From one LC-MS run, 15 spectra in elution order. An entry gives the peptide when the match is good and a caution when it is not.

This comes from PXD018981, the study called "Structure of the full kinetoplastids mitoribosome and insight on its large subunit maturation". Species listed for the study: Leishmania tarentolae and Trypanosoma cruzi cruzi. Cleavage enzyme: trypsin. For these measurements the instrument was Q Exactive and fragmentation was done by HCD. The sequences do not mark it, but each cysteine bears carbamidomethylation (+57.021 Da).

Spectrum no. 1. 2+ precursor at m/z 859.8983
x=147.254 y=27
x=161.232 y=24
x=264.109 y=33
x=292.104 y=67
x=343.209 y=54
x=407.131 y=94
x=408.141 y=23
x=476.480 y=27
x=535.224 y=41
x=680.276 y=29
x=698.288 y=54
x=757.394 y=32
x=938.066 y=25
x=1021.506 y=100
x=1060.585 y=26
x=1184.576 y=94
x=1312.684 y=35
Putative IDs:
- GN(-17.03)HDKYTYNQATPAR, tentative
Marked peaks:
343.21 y3
757.39 y7
1021.51 y9
1184.58 y10
292.10 b3
407.13 b4
535.22 b5
698.29 b6
680.28 b6-18
264.11 a3

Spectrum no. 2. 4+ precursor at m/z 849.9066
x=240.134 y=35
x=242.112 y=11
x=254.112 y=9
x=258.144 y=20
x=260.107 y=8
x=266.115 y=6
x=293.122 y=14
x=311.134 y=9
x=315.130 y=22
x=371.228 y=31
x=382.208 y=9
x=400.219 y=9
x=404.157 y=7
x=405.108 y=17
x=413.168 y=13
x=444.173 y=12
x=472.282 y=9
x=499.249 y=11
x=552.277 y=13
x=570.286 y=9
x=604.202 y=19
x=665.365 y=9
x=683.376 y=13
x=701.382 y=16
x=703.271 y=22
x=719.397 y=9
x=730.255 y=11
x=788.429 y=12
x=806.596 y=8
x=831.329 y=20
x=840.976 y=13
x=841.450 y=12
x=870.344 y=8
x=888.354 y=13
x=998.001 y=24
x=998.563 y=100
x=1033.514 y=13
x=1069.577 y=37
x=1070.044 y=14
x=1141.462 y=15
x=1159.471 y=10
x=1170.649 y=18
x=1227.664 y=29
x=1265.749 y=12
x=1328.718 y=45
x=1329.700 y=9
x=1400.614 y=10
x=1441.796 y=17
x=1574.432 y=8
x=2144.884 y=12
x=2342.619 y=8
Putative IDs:
- AQDECVQGPSSVAAPSEEDGDAKGAQTLPAPRR isolated at M+2, fairly confident
Monoisotopic mass: 3393.5855 Da
Protein's organism: Leishmania tarentolae
Marked peaks:
1265.75 y12
719.40 y14(2+)
998.00 y19(2+)
1033.51 y20(2+)
315.13 b3
444.17 b4
604.20 b5
703.27 b6
831.33 b7
888.35 b8
1159.47 b11
1400.61 b14
870.34 b8-18
1141.46 b11-18
240.13 int. AAP
242.11 int. GPS
258.14 int. SVA
382.21 int. VQGP
405.11 int. DEC

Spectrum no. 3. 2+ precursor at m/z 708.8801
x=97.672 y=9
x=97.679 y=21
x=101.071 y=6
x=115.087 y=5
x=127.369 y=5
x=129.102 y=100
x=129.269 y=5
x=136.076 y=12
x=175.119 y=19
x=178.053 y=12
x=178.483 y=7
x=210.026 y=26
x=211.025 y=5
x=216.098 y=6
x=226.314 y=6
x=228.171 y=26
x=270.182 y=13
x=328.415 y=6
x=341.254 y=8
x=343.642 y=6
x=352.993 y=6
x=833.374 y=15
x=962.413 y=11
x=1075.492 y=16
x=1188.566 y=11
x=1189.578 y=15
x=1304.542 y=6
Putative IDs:
- VKILECGPCALR isolated at M+1, fairly confident
Monoisotopic mass: 1414.7425 Da
Protein's organism: Leishmania tarentolae
Marked peaks:
175.12 y1
833.37 y7
962.41 y8
1075.49 y9
1188.57 y10
228.17 b2
341.25 b3
1189.58 y10+i

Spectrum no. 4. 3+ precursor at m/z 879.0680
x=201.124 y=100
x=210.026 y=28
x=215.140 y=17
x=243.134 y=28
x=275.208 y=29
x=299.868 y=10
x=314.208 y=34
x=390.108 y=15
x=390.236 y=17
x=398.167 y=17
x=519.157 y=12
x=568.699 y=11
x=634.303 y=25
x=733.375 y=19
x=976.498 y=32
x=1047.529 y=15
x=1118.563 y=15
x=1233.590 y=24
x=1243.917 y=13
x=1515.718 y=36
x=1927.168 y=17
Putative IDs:
- SILESACNDEPGQDAAGSVVDEDKK isolated at M+1, fairly confident
Monoisotopic mass: 2633.1763 Da
Protein's organism: Leishmania tarentolae
Marked peaks:
275.21 y2
390.24 y3
634.30 y5
733.38 y6
976.50 y9
1047.53 y10
1118.56 y11
1233.59 y12
1515.72 y15
201.12 b2
314.21 b3
215.14 int. LE-28
243.13 int. LE
390.11 int. CND
398.17 int. PGQD

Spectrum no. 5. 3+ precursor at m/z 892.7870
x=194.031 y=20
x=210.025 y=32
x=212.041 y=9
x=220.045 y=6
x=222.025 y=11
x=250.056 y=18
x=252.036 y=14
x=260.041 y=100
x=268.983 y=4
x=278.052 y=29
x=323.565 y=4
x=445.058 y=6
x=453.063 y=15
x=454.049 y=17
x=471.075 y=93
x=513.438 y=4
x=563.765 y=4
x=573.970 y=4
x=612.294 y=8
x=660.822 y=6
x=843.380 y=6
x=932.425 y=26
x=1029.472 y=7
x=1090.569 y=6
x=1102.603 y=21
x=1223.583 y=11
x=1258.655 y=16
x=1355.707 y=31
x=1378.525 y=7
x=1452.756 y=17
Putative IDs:
- SVGSCRGVEPPPPPPAGGVSAFTPAQR isolated at M+1, fairly confident
Monoisotopic mass: 2674.3286 Da
Protein's organism: Leishmania tarentolae
Marked peaks:
1090.57 y11
1258.66 y13
1355.71 y14
1452.76 y15
932.43 b9
1029.47 b10
563.77 b11(2+)
1223.58 b12
612.29 b12(2+)
660.82 b13(2+)

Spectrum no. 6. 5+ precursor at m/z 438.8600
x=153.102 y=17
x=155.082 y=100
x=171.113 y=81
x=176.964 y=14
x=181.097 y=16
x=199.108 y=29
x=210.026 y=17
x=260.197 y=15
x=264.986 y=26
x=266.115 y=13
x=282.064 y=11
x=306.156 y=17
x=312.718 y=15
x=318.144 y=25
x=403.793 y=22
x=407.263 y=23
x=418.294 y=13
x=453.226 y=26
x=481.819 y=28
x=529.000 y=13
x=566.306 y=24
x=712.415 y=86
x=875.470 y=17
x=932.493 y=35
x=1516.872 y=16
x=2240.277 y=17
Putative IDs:
- RRVIVPIQPTPGYPAHFIK isolated at M+1, fairly confident
Monoisotopic mass: 2188.2633 Da
Protein's organism: Leishmania tarentolae
Marked peaks:
260.20 y2
407.26 y3
712.42 y6
875.47 y7
932.49 y8
312.72 b5(2+)
481.82 b8(2+)
306.16 int. PAH
318.14 int. PGY
453.23 int. PAHF
566.31 int. PAHFI

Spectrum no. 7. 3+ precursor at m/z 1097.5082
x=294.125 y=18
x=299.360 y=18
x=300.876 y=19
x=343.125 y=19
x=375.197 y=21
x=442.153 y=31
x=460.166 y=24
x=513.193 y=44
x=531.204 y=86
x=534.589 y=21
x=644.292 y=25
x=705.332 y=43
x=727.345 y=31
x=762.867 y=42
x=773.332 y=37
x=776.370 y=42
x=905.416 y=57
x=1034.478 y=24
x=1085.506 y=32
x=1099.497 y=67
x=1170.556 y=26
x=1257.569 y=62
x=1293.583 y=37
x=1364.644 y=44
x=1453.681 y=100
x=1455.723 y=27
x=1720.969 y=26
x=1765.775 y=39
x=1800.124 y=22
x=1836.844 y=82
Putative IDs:
- DGDTAALELQAHAASQADAPVSAGHEAAMQAER isolated at M+1, confident
Monoisotopic mass: 3288.5065 Da
Protein's organism: Leishmania tarentolae
Marked peaks:
375.20 y3
705.33 y6
776.37 y7
905.42 y8
1099.50 y10
1257.57 y12
1453.68 y14
727.35 y14(2+)
762.87 y15(2+)
1034.48 y21(2+)
460.17 b5
531.20 b6
644.29 b7
773.33 b8
1085.51 b11
1364.64 b14
1765.78 b18
1836.84 b19
442.15 b5-18
513.19 b6-18

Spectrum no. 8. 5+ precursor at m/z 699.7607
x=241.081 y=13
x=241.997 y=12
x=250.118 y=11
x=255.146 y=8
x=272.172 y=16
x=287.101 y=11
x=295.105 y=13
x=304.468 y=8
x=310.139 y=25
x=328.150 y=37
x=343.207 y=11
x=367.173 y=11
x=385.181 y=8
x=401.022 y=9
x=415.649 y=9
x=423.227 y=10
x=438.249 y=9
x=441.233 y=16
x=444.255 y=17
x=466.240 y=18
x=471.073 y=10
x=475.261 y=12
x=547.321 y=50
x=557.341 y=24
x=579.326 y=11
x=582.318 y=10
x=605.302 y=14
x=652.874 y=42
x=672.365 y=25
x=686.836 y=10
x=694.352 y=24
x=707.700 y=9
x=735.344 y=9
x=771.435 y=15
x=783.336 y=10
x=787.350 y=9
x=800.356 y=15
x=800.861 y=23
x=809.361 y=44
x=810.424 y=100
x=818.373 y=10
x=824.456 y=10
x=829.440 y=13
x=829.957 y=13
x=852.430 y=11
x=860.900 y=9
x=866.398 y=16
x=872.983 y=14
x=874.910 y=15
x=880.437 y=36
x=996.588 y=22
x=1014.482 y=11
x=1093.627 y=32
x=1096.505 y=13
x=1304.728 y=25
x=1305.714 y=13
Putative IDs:
- GGETTHEALAEHAETTLPTELPNPPKVDLTAPR isolated at M+2, fairly confident
Monoisotopic mass: 3491.7532 Da
Protein's organism: Leishmania tarentolae
Marked peaks:
272.17 y2
343.21 y3
444.26 y4
557.34 y5
672.37 y6
771.44 y7
996.59 y9
1093.63 y10
547.32 y10(2+)
1304.73 y12
652.87 y12(2+)
824.46 y15(2+)
872.98 y16(2+)
582.32 y16(3+)
783.34 b8
1096.51 b11
818.37 b16(2+)
874.91 b17(2+)
255.15 y2-17
809.36 b16-18(2+)
310.14 int. PTE-18
328.15 int. PTE
441.23 int. LPTE

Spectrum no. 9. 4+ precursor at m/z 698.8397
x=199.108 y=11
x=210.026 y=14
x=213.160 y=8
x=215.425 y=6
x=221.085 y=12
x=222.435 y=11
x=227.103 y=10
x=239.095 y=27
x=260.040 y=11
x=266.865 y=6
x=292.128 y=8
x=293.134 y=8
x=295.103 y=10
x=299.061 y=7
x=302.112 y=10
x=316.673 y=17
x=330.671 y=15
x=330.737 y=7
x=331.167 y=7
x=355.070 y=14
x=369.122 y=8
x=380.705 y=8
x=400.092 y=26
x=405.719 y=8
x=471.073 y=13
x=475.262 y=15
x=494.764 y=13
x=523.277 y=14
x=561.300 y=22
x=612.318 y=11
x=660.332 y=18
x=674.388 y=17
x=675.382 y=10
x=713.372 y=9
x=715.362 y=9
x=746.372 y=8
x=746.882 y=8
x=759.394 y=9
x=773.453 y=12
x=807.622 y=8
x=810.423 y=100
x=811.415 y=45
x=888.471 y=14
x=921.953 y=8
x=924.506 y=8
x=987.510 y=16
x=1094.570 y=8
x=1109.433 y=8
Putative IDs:
- HRTQHVLDWMNYDGNLPTHNSVR isolated at M+2, fairly confident
Monoisotopic mass: 2789.3205 Da
Protein's organism: Leishmania tarentolae
Marked peaks:
475.26 y4
612.32 y5
713.37 y6
810.42 y7
405.72 y7(2+)
1094.57 y10
523.28 b4
660.33 b5
330.67 b5(2+)
759.39 b6
987.51 b8

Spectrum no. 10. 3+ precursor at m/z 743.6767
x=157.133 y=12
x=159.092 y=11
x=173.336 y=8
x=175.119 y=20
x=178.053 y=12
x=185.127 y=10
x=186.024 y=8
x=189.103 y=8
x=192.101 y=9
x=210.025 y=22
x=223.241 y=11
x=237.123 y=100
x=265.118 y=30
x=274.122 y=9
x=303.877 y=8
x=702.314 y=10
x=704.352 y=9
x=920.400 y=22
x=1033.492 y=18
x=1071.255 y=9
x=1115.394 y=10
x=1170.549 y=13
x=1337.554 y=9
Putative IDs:
- TYECLIFMHLSSGEEGGAAR isolated at M+1, fairly confident
Monoisotopic mass: 2227.0038 Da
Protein's organism: Leishmania tarentolae
Marked peaks:
175.12 y1
920.40 y10
1033.49 y11
1170.55 y12
265.12 b2
237.12 a2
274.12 int. CL

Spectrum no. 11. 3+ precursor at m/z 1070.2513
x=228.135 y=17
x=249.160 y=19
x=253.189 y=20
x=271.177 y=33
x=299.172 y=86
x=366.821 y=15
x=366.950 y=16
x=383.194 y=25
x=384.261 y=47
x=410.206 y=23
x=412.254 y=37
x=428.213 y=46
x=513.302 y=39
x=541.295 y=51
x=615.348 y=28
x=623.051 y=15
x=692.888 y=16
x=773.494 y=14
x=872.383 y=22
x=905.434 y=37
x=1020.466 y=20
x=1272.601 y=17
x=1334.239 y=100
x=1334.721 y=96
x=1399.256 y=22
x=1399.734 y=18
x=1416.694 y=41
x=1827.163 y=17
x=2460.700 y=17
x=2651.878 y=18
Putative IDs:
- LAGGLEPVVSFAVGRPLKPVTVDSAATSPSER isolated at M+1, tentative
Marked peaks:
905.43 y9
1020.47 y10
1416.69 y14
1334.24 y26(2+)
299.17 b4
412.25 b5
541.30 b6
271.18 a4
384.26 a5
513.30 a6
228.14 int. GGL

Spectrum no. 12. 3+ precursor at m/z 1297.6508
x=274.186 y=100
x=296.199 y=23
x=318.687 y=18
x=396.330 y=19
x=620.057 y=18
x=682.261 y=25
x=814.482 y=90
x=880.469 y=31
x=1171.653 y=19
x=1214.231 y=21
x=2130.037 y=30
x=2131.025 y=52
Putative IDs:
- LSIVSSPPGEGEDTNRIVYDAYNQRPTDNALLEVR isolated at M+2, tentative
Marked peaks:
274.19 y2
814.48 y7
880.47 y15(2+)
2130.04 b20
296.20 b3-18
2131.03 b20+i

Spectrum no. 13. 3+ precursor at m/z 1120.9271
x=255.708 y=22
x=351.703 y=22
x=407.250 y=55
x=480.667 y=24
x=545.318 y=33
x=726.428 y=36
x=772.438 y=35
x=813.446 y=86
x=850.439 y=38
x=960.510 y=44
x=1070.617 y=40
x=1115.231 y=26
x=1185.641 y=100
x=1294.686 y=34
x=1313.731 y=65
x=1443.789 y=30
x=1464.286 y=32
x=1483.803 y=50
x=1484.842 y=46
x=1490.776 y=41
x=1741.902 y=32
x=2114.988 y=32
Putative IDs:
- LHRPNMTPLTNTQLEEGLKDANLLNALWR isolated at M+2, tentative
- LHRPNMTPLTN(+0.98)TQLEEGLKDANLLNALWR isolated at M+1, doubtful
- LHRPNMTPLTNTQ(+0.98)LEEGLKDANLLNALWR isolated at M+1, doubtful
A deamidated peptide is hard to tell from a heavier isotope of the unmodified one.
Protein's organism: Leishmania tarentolae
Marked peaks for the leading candidate:
545.32 y4
772.44 y6
1070.62 y9
1185.64 y10
1313.73 y11
1741.90 y15
407.25 b3
850.44 b7
1490.78 b27-18(2+)

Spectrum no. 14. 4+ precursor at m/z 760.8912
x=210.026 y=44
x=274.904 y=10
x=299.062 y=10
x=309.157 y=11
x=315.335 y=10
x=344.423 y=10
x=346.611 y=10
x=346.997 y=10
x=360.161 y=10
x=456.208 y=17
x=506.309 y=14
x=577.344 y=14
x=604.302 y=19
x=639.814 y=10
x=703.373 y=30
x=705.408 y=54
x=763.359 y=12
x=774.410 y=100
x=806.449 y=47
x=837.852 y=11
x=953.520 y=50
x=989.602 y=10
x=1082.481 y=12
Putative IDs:
- RTTTGSVAPTQEVAQQAMEVFTGAAAFLR isolated at M+2, fairly confident
Monoisotopic mass: 3037.5291 Da
Protein's organism: Leishmania tarentolae
Marked peaks:
506.31 y4
577.34 y5
705.41 y7
806.45 y8
953.52 y9
604.30 b6
703.37 b7
774.41 b8
360.16 int. MEV
456.21 int. PTQE

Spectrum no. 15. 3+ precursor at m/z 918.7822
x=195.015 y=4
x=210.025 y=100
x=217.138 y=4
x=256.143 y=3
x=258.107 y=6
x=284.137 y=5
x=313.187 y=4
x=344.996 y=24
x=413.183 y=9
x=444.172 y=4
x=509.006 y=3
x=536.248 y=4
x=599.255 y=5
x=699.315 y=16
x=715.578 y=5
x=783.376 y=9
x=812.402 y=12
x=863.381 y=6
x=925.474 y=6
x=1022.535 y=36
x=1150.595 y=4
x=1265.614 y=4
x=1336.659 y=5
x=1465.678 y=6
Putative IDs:
- YTPWEWIAIQEADQPIIYETMR isolated at M+1, fairly confident
Monoisotopic mass: 2752.3207 Da
Protein's organism: Leishmania tarentolae
Marked peaks:
536.25 y4
699.32 y5
812.40 y6
925.47 y7
1022.54 y8
1150.60 y9
1265.61 y10
1336.66 y11
1465.68 y12
863.38 b6
313.19 int. AIQ
413.18 int. PWE
444.17 int. QEAD